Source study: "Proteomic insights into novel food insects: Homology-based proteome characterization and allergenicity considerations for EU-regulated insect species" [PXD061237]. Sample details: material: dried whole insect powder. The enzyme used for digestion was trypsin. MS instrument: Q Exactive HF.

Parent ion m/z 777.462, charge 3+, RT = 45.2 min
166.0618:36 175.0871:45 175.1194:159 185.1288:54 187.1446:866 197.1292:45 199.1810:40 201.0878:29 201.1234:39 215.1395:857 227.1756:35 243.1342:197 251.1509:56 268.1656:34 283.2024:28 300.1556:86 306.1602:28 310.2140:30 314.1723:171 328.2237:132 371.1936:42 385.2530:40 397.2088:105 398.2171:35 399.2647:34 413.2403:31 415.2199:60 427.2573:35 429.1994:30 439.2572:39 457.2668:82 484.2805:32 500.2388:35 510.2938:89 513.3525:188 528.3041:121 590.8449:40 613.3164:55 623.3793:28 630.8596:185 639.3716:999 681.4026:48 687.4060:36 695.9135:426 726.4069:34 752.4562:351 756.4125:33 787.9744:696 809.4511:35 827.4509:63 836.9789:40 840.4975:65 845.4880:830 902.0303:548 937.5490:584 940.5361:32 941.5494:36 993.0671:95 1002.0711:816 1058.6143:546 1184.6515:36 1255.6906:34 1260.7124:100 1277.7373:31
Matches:
1. TLIEALDAILPPSRPTEKPLR - 0.99
PTMs: none
Theoretical neutral mass: 2329.3369 Da
Explained intensity: 92%
Bond coverage: 14 of 20
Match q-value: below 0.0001
Measured neutral mass: 2329.364 Da
Stretches of unproven order: T1-L2, P12-R14, P15-E17, P19-L20
Assignments: 175.1194: y1, 385.2530: y3, 513.3525: y4, 840.4975: y7, 590.8449: y10(2+), 1277.7373: y11, 639.3716: y11(2+), 695.9135: y12(2+), 752.4562: y13(2+), 787.9744: y14(2+), 845.4880: y15(2+), 902.0303: y16(2+), 937.5490: y17(2+), 1002.0711: y18(2+), 1058.6143: y19(2+), 215.1395: b2, 328.2237: b3, 457.2668: b4, 528.3041: b5, 756.4125: b7, 827.4509: b8, 940.5361: b9, 1260.7124: y11-NH3, 630.8596: y11-NH3(2+), 687.4060: y12-NH3(2+), 836.9789: y15-NH3(2+), 993.0671: y18-H2O(2+), 197.1292: b2-H2O, 310.2140: b3-H2O, 439.2572: b4-H2O, 510.2938: b5-H2O, 623.3793: b6-H2O, 187.1446: a2, 185.1288: int(AL), 199.1810: int(LI-CO), 201.0878: int(EA), 227.1756: int(LI), 243.1342: int(IE), 300.1556: int(ALD), 314.1723: int(IEA), 371.1936: int(ALDA), 413.2403: int(LDAI), 427.2573: int(LIEA), 429.1994: int(EALD)